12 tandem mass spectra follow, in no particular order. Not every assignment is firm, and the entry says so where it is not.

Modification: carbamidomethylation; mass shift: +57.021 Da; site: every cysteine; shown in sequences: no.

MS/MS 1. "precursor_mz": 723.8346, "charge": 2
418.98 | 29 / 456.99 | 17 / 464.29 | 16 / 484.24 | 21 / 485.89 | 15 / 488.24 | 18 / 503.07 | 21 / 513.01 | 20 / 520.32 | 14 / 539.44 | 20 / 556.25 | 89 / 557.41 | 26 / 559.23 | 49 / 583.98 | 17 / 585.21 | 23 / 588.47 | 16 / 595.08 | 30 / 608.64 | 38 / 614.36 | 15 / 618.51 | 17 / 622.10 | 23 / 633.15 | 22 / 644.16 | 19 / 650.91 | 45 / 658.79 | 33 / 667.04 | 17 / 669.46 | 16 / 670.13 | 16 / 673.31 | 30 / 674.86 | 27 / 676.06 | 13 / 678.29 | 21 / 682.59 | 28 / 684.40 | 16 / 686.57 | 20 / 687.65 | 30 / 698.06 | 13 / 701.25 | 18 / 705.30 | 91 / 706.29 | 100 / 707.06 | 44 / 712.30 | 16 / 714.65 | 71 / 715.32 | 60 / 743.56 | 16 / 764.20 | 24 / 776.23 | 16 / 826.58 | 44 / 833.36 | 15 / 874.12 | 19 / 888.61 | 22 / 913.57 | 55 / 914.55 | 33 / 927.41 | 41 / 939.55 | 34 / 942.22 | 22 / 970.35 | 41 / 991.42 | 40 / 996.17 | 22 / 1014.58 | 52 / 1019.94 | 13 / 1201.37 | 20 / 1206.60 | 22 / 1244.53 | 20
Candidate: no reliable match
Precursor neutral mass: 1445.655 Da

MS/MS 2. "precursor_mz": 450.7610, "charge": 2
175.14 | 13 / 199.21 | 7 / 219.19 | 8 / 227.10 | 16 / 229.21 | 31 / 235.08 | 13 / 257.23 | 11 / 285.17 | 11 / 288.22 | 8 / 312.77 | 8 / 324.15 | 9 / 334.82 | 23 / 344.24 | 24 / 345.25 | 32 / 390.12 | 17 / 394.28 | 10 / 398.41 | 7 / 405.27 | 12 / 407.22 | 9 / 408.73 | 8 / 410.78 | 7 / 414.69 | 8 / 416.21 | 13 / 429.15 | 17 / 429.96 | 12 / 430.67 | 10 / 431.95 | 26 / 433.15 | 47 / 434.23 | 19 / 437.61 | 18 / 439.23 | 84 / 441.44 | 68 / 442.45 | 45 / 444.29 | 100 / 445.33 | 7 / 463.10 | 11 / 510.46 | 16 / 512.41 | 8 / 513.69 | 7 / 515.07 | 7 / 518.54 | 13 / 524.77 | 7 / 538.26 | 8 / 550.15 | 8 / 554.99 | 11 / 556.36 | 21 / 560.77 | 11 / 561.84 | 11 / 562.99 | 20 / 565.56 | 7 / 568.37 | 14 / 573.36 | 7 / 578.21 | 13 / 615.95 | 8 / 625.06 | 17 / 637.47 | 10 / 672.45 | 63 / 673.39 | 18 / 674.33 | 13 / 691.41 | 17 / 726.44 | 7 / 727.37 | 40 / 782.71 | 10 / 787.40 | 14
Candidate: IDDIVAVR
How sure: likely
Precursor neutral mass: 899.507 Da
Fragment ions:
175.14 | 13 [y1] / 199.21 | 7 [?] / 219.19 | 8 [?] / 227.10 | 16 [?] / 229.21 | 31 [b2] / 235.08 | 13 [?] / 257.23 | 11 [y2-NH3] / 285.17 | 11 [?] / 288.22 | 8 [?] / 312.77 | 8 [?] / 324.15 | 9 [?] / 334.82 | 23 [?] / 344.24 | 24 [b3] / 345.25 | 32 [y3] / 390.12 | 17 [?] / 394.28 | 10 [y7++] / 398.41 | 7 [?] / 405.27 | 12 [?] / 407.22 | 9 [?] / 408.73 | 8 [?] / 410.78 | 7 [?] / 414.69 | 8 [?] / 416.21 | 13 [?] / 429.15 | 17 [?] / 429.96 | 12 [?] / 430.67 | 10 [?] / 431.95 | 26 [?] / 433.15 | 47 [?] / 434.23 | 19 [?] / 437.61 | 18 [?] / 439.23 | 84 [b4-H2O] / 441.44 | 68 [precursor-H2O++] / 442.45 | 45 [?] / 444.29 | 100 [y4] / 445.33 | 7 [y4 isotope] / 463.10 | 11 [?] / 510.46 | 16 [?] / 512.41 | 8 [?] / 513.69 | 7 [?] / 515.07 | 7 [?] / 518.54 | 13 [?] / 524.77 | 7 [?] / 538.26 | 8 [b5-H2O] / 550.15 | 8 [?] / 554.99 | 11 [?] / 556.36 | 21 [b5] / 560.77 | 11 [?] / 561.84 | 11 [?] / 562.99 | 20 [?] / 565.56 | 7 [?] / 568.37 | 14 [?] / 573.36 | 7 [?] / 578.21 | 13 [?] / 615.95 | 8 [?] / 625.06 | 17 [?] / 637.47 | 10 [?] / 672.45 | 63 [y6] / 673.39 | 18 [y6 isotope] / 674.33 | 13 [?] / 691.41 | 17 [?] / 726.44 | 7 [b7] / 727.37 | 40 [?] / 782.71 | 10 [?] / 787.40 | 14 [y7]

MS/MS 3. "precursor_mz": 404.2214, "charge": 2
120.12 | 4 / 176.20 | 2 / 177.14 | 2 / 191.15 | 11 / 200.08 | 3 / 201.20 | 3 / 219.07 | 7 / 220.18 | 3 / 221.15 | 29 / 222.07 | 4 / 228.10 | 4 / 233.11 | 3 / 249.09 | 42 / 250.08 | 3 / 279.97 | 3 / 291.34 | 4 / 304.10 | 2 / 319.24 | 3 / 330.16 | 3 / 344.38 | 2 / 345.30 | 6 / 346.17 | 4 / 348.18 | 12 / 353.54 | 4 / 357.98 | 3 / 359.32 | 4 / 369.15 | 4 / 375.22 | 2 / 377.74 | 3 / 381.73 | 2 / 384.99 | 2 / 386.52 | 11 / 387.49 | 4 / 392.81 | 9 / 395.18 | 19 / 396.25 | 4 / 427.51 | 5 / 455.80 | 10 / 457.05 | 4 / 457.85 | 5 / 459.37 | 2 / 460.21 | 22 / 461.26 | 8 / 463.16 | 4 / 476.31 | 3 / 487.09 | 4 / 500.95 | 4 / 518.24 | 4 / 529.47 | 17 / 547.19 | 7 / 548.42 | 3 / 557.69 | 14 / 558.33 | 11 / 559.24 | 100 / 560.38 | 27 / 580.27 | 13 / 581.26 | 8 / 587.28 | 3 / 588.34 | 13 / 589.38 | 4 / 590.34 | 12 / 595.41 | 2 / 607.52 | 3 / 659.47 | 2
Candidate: TFVDGIR
How sure: toss-up
Precursor neutral mass: 806.428 Da
Fragment ions:
120.12 | 4 [imm(F)] / 176.20 | 2 [?] / 177.14 | 2 [?] / 191.15 | 11 [?] / 200.08 | 3 [?] / 201.20 | 3 [?] / 219.07 | 7 [?] / 220.18 | 3 [?] / 221.15 | 29 [a2] / 222.07 | 4 [?] / 228.10 | 4 [?] / 233.11 | 3 [?] / 249.09 | 42 [b2] / 250.08 | 3 [?] / 279.97 | 3 [?] / 291.34 | 4 [?] / 304.10 | 2 [?] / 319.24 | 3 [?] / 330.16 | 3 [b3-H2O] / 344.38 | 2 [?] / 345.30 | 6 [?] / 346.17 | 4 [?] / 348.18 | 12 [b3] / 353.54 | 4 [?] / 357.98 | 3 [?] / 359.32 | 4 [?] / 369.15 | 4 [?] / 375.22 | 2 [?] / 377.74 | 3 [?] / 381.73 | 2 [?] / 384.99 | 2 [?] / 386.52 | 11 [?] / 387.49 | 4 [?] / 392.81 | 9 [?] / 395.18 | 19 [precursor-H2O++] / 396.25 | 4 [?] / 427.51 | 5 [?] / 455.80 | 10 [?] / 457.05 | 4 [?] / 457.85 | 5 [?] / 459.37 | 2 [?] / 460.21 | 22 [y4] / 461.26 | 8 [y4 isotope] / 463.16 | 4 [b4] / 476.31 | 3 [?] / 487.09 | 4 [?] / 500.95 | 4 [?] / 518.24 | 4 [?] / 529.47 | 17 [?] / 547.19 | 7 [?] / 548.42 | 3 [?] / 557.69 | 14 [?] / 558.33 | 11 [?] / 559.24 | 100 [y5] / 560.38 | 27 [y5 isotope] / 580.27 | 13 [?] / 581.26 | 8 [?] / 587.28 | 3 [?] / 588.34 | 13 [?] / 589.38 | 4 [?] / 590.34 | 12 [?] / 595.41 | 2 [?] / 607.52 | 3 [?] / 659.47 | 2 [?]

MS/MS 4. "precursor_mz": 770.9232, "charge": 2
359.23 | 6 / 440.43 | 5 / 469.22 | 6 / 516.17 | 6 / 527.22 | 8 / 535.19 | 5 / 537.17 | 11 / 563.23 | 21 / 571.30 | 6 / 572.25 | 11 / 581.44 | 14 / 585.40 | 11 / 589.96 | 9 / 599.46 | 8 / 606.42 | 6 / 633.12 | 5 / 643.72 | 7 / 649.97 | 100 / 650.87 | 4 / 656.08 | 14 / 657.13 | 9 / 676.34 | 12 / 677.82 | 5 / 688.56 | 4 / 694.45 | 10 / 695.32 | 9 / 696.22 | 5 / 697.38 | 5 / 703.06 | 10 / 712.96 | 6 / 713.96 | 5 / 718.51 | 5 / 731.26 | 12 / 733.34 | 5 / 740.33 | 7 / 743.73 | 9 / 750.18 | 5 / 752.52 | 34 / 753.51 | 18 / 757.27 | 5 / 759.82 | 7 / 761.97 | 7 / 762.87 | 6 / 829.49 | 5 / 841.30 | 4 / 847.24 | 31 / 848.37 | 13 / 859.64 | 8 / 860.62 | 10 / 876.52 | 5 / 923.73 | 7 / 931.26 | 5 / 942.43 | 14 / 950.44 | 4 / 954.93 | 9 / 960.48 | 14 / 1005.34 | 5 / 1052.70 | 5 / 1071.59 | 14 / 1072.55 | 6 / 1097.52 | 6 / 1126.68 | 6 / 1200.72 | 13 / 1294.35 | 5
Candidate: ELPQILPEGFLER
How sure: likely
Precursor neutral mass: 1539.832 Da
Fragment ions:
359.23 | 6 [?] / 440.43 | 5 [?] / 469.22 | 6 [?] / 516.17 | 6 [?] / 527.22 | 8 [?] / 535.19 | 5 [?] / 537.17 | 11 [y9++] / 563.23 | 21 [b5-H2O] / 571.30 | 6 [?] / 572.25 | 11 [?] / 581.44 | 14 [b5] / 585.40 | 11 [?] / 589.96 | 9 [?] / 599.46 | 8 [?] / 606.42 | 6 [?] / 633.12 | 5 [?] / 643.72 | 7 [?] / 649.97 | 100 [y11++] / 650.87 | 4 [?] / 656.08 | 14 [?] / 657.13 | 9 [?] / 676.34 | 12 [b6-H2O] / 677.82 | 5 [?] / 688.56 | 4 [?] / 694.45 | 10 [b6] / 695.32 | 9 [?] / 696.22 | 5 [?] / 697.38 | 5 [?] / 703.06 | 10 [?] / 712.96 | 6 [?] / 713.96 | 5 [?] / 718.51 | 5 [?] / 731.26 | 12 [?] / 733.34 | 5 [y6-NH3] / 740.33 | 7 [?] / 743.73 | 9 [?] / 750.18 | 5 [?] / 752.52 | 34 [?] / 753.51 | 18 [?] / 757.27 | 5 [?] / 759.82 | 7 [?] / 761.97 | 7 [precursor-H2O++] / 762.87 | 6 [?] / 829.49 | 5 [y7-H2O] / 841.30 | 4 [?] / 847.24 | 31 [y7] / 848.37 | 13 [y7 isotope] / 859.64 | 8 [?] / 860.62 | 10 [?] / 876.52 | 5 [?] / 923.73 | 7 [?] / 931.26 | 5 [?] / 942.43 | 14 [y8-H2O] / 950.44 | 4 [?] / 954.93 | 9 [?] / 960.48 | 14 [y8] / 1005.34 | 5 [?] / 1052.70 | 5 [?] / 1071.59 | 14 [?] / 1072.55 | 6 [?] / 1097.52 | 6 [?] / 1126.68 | 6 [?] / 1200.72 | 13 [?] / 1294.35 | 5 [?]

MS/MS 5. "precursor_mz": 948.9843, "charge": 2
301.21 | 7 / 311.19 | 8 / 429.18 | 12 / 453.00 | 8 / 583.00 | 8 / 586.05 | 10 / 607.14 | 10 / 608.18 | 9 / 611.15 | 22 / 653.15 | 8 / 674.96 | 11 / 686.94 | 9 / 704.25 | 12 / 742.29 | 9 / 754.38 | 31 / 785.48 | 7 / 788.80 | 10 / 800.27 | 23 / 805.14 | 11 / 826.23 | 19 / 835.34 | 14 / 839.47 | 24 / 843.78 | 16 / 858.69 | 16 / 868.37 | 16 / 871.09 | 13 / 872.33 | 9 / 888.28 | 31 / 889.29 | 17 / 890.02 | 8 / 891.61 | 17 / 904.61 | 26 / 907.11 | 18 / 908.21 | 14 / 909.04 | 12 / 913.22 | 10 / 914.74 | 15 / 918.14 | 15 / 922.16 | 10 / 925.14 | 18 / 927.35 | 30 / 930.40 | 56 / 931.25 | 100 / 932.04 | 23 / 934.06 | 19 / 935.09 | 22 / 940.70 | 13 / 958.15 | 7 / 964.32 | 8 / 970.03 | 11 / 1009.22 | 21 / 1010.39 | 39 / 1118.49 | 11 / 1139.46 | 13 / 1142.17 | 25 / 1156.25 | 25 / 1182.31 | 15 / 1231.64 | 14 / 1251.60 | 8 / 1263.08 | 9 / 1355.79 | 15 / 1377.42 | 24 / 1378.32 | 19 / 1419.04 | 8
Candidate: DVGDQLLFSSLDSPYLK
How sure: likely
Precursor neutral mass: 1895.954 Da
Fragment ions:
301.21 | 7 [?] / 311.19 | 8 [?] / 429.18 | 12 [?] / 453.00 | 8 [?] / 583.00 | 8 [?] / 586.05 | 10 [?] / 607.14 | 10 [y5] / 608.18 | 9 [?] / 611.15 | 22 [b6-NH3] / 653.15 | 8 [?] / 674.96 | 11 [?] / 686.94 | 9 [?] / 704.25 | 12 [y6-H2O] / 742.29 | 9 [?] / 754.38 | 31 [?] / 785.48 | 7 [?] / 788.80 | 10 [?] / 800.27 | 23 [?] / 805.14 | 11 [?] / 826.23 | 19 [?] / 835.34 | 14 [y7] / 839.47 | 24 [?] / 843.78 | 16 [?] / 858.69 | 16 [?] / 868.37 | 16 [?] / 871.09 | 13 [?] / 872.33 | 9 [?] / 888.28 | 31 [b8] / 889.29 | 17 [b8 isotope] / 890.02 | 8 [?] / 891.61 | 17 [?] / 904.61 | 26 [?] / 907.11 | 18 [?] / 908.21 | 14 [?] / 909.04 | 12 [?] / 913.22 | 10 [?] / 914.74 | 15 [?] / 918.14 | 15 [?] / 922.16 | 10 [y8] / 925.14 | 18 [?] / 927.35 | 30 [?] / 930.40 | 56 [?] / 931.25 | 100 [?] / 932.04 | 23 [?] / 934.06 | 19 [?] / 935.09 | 22 [?] / 940.70 | 13 [?] / 958.15 | 7 [b9-NH3] / 964.32 | 8 [?] / 970.03 | 11 [?] / 1009.22 | 21 [y9] / 1010.39 | 39 [?] / 1118.49 | 11 [?] / 1139.46 | 13 [?] / 1142.17 | 25 [?] / 1156.25 | 25 [y10] / 1182.31 | 15 [?] / 1231.64 | 14 [?] / 1251.60 | 8 [y11-H2O] / 1263.08 | 9 [?] / 1355.79 | 15 [?] / 1377.42 | 24 [b13] / 1378.32 | 19 [b13 isotope] / 1419.04 | 8 [?]

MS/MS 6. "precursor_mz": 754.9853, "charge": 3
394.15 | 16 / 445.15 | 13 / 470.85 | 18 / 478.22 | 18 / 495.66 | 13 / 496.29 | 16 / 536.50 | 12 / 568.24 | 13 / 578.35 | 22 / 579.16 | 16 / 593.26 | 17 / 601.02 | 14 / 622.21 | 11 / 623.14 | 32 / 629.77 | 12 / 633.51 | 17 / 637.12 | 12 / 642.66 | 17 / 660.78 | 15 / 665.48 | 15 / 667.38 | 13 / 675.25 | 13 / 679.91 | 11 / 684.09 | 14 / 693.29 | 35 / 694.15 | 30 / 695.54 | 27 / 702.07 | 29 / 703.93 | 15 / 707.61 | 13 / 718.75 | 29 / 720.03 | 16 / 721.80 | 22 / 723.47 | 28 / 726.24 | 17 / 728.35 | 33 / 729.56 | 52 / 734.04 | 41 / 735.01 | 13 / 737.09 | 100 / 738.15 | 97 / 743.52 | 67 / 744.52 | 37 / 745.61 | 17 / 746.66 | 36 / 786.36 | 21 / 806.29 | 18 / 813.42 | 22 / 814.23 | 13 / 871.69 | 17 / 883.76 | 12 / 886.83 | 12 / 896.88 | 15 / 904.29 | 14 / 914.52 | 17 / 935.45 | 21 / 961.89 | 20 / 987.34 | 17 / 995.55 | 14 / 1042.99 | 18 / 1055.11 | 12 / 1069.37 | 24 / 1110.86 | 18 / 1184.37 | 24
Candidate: unknown
Precursor neutral mass: 2261.934 Da

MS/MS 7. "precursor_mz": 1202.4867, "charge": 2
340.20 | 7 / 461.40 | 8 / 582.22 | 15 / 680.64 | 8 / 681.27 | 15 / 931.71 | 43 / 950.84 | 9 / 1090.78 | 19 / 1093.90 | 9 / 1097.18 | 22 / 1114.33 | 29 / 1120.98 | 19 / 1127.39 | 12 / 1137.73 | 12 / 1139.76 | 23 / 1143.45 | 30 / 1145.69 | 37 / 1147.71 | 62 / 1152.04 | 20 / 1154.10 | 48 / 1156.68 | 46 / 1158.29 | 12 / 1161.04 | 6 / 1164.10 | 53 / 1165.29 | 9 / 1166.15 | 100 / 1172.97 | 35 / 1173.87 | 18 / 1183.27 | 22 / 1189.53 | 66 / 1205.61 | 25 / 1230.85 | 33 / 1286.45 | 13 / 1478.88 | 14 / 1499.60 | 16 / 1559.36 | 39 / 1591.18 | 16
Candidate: none found
Precursor neutral mass: 2402.959 Da

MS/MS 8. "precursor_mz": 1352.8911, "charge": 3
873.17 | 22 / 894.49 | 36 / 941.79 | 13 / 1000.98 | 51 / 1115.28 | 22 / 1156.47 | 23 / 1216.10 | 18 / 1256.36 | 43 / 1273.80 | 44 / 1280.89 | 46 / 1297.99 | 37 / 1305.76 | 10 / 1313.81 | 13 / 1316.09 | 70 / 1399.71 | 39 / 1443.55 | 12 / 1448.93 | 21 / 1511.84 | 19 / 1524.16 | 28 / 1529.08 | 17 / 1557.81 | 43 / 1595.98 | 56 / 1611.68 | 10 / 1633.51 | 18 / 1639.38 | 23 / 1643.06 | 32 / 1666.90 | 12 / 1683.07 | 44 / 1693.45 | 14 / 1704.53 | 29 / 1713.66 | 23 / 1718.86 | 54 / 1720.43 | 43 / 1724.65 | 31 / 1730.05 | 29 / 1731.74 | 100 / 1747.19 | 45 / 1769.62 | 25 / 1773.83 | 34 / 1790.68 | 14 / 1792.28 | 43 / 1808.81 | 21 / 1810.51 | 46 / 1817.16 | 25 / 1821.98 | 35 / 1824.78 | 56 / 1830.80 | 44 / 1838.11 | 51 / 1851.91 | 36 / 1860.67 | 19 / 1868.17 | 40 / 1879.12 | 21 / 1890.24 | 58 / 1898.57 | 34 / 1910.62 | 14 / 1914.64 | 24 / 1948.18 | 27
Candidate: not identified
Precursor neutral mass: 4055.651 Da

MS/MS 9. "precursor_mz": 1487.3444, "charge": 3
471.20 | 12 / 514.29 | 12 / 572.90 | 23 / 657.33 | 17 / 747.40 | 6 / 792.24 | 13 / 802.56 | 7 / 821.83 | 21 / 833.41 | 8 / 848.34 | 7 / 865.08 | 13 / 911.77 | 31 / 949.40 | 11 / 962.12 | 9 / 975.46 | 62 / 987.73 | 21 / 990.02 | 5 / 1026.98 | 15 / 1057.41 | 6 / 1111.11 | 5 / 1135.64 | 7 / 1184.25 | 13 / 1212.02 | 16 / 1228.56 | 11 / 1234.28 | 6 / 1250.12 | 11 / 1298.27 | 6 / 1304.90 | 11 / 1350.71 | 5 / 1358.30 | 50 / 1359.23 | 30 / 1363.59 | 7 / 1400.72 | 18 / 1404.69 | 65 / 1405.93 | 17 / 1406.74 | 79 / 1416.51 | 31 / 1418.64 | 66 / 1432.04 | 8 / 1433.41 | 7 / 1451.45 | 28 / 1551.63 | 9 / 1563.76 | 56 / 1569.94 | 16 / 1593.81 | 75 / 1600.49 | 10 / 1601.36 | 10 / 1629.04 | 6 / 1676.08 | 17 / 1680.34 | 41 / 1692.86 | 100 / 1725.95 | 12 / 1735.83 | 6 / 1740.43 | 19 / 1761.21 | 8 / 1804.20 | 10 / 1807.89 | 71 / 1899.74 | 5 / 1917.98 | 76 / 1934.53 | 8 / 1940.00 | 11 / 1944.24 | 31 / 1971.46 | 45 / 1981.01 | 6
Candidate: not identified
Precursor neutral mass: 4459.011 Da

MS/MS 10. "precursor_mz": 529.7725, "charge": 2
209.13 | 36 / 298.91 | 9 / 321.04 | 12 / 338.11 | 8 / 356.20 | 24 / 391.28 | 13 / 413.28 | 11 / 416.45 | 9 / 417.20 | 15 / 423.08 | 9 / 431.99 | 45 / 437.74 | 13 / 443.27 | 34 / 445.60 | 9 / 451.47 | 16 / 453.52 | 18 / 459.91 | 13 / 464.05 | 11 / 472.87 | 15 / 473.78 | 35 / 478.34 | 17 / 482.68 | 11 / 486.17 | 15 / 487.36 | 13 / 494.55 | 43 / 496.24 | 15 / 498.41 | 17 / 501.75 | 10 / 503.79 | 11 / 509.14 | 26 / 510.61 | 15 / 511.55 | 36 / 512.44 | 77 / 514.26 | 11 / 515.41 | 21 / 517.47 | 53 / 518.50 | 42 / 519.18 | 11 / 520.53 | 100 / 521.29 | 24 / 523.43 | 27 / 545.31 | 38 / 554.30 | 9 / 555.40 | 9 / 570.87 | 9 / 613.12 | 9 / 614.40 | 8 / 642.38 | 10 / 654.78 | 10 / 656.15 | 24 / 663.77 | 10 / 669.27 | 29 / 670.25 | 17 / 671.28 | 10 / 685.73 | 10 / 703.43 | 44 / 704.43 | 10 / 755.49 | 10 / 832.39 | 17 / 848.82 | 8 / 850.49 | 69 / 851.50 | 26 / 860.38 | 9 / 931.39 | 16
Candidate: AHFSAPSSVR
How sure: very likely
Molecular formula: C46H71N15O14
From protein: KOW domain-containing protein (KP509_25G058700, A0A8T2RS37)
Taxon: Ceratopteris richardii
Precursor neutral mass: 1057.530 Da
Fragment ions:
209.13 | 36 [b2] / 298.91 | 9 [?] / 321.04 | 12 [?] / 338.11 | 8 [b3-H2O] / 356.20 | 24 [b3] / 391.28 | 13 [?] / 413.28 | 11 [?] / 416.45 | 9 [?] / 417.20 | 15 [?] / 423.08 | 9 [?] / 431.99 | 45 [?] / 437.74 | 13 [?] / 443.27 | 34 [b4] / 445.60 | 9 [?] / 451.47 | 16 [?] / 453.52 | 18 [?] / 459.91 | 13 [?] / 464.05 | 11 [?] / 472.87 | 15 [?] / 473.78 | 35 [?] / 478.34 | 17 [?] / 482.68 | 11 [?] / 486.17 | 15 [?] / 487.36 | 13 [?] / 494.55 | 43 [y9++] / 496.24 | 15 [b5-H2O] / 498.41 | 17 [?] / 501.75 | 10 [?] / 503.79 | 11 [?] / 509.14 | 26 [?] / 510.61 | 15 [?] / 511.55 | 36 [?] / 512.44 | 77 [?] / 514.26 | 11 [b5] / 515.41 | 21 [?] / 517.47 | 53 [?] / 518.50 | 42 [?] / 519.18 | 11 [?] / 520.53 | 100 [precursor-H2O++] / 521.29 | 24 [?] / 523.43 | 27 [?] / 545.31 | 38 [y5] / 554.30 | 9 [?] / 555.40 | 9 [?] / 570.87 | 9 [?] / 613.12 | 9 [?] / 614.40 | 8 [?] / 642.38 | 10 [?] / 654.78 | 10 [?] / 656.15 | 24 [?] / 663.77 | 10 [?] / 669.27 | 29 [?] / 670.25 | 17 [?] / 671.28 | 10 [?] / 685.73 | 10 [?] / 703.43 | 44 [y7] / 704.43 | 10 [y7 isotope] / 755.49 | 10 [?] / 832.39 | 17 [?] / 848.82 | 8 [?] / 850.49 | 69 [y8] / 851.50 | 26 [y8 isotope] / 860.38 | 9 [?] / 931.39 | 16 [?]

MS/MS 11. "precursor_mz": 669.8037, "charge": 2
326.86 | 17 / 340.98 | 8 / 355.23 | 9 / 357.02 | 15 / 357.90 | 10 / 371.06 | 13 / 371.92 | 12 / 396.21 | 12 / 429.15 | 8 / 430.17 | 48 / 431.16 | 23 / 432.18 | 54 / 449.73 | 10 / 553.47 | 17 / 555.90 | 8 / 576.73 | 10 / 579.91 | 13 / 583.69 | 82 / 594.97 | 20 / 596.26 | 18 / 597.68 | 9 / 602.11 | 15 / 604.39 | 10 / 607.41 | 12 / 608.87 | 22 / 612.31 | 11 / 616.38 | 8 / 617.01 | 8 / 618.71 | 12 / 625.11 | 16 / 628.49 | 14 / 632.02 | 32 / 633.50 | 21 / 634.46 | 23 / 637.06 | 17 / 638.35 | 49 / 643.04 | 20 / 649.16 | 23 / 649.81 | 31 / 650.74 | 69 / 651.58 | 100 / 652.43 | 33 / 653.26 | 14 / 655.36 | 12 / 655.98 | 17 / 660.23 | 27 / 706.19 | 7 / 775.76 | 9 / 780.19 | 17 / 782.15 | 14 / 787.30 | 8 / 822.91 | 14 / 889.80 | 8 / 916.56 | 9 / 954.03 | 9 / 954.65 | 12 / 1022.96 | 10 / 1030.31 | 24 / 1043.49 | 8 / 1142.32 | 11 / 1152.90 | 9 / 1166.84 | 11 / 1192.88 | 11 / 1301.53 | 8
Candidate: ATHIEDM[Oxidation]NTYK
How sure: long shot
Precursor neutral mass: 1337.593 Da
Fragment ions:
326.86 | 17 [?] / 340.98 | 8 [?] / 355.23 | 9 [?] / 357.02 | 15 [?] / 357.90 | 10 [?] / 371.06 | 13 [?] / 371.92 | 12 [?] / 396.21 | 12 [?] / 429.15 | 8 [?] / 430.17 | 48 [?] / 431.16 | 23 [?] / 432.18 | 54 [?] / 449.73 | 10 [?] / 553.47 | 17 [?] / 555.90 | 8 [?] / 576.73 | 10 [?] / 579.91 | 13 [?] / 583.69 | 82 [y9++] / 594.97 | 20 [?] / 596.26 | 18 [?] / 597.68 | 9 [?] / 602.11 | 15 [?] / 604.39 | 10 [?] / 607.41 | 12 [?] / 608.87 | 22 [?] / 612.31 | 11 [?] / 616.38 | 8 [?] / 617.01 | 8 [?] / 618.71 | 12 [?] / 625.11 | 16 [?] / 628.49 | 14 [?] / 632.02 | 32 [?] / 633.50 | 21 [?] / 634.46 | 23 [y10++] / 637.06 | 17 [?] / 638.35 | 49 [?] / 643.04 | 20 [?] / 649.16 | 23 [b6-H2O] / 649.81 | 31 [?] / 650.74 | 69 [?] / 651.58 | 100 [?] / 652.43 | 33 [?] / 653.26 | 14 [?] / 655.36 | 12 [y5-NH3] / 655.98 | 17 [?] / 660.23 | 27 [?] / 706.19 | 7 [?] / 775.76 | 9 [?] / 780.19 | 17 [?] / 782.15 | 14 [?] / 787.30 | 8 [y6] / 822.91 | 14 [?] / 889.80 | 8 [?] / 916.56 | 9 [y7] / 954.03 | 9 [?] / 954.65 | 12 [?] / 1022.96 | 10 [?] / 1030.31 | 24 [?] / 1043.49 | 8 [?] / 1142.32 | 11 [?] / 1152.90 | 9 [?] / 1166.84 | 11 [?] / 1192.88 | 11 [?] / 1301.53 | 8 [?]

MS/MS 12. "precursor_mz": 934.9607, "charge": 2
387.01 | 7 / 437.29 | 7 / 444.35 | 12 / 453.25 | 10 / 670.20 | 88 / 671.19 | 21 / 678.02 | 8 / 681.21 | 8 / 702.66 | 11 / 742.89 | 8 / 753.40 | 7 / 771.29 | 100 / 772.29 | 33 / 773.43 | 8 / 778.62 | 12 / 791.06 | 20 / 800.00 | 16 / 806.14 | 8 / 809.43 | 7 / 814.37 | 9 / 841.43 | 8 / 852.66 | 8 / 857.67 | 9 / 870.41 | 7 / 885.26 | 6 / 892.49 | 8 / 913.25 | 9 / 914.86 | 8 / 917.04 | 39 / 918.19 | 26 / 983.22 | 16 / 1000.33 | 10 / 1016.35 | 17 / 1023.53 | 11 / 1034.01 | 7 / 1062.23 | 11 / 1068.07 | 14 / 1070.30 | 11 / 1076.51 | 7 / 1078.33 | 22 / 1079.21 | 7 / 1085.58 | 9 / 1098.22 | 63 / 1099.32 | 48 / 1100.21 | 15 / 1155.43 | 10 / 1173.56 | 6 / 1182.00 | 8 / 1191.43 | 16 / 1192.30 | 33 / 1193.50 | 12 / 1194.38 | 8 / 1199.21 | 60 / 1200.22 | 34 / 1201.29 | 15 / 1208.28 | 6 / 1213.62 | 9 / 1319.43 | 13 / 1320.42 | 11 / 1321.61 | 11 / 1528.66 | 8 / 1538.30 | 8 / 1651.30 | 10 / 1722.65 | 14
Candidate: unassigned
Precursor neutral mass: 1867.907 Da

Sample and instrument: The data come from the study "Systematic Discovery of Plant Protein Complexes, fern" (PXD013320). Source organism: Ceratopteris richardii. The proteins underwent trypsin digestion. The instrument in this experiment was Orbitrap Fusion. Fragment tolerance: 0.5 m/z.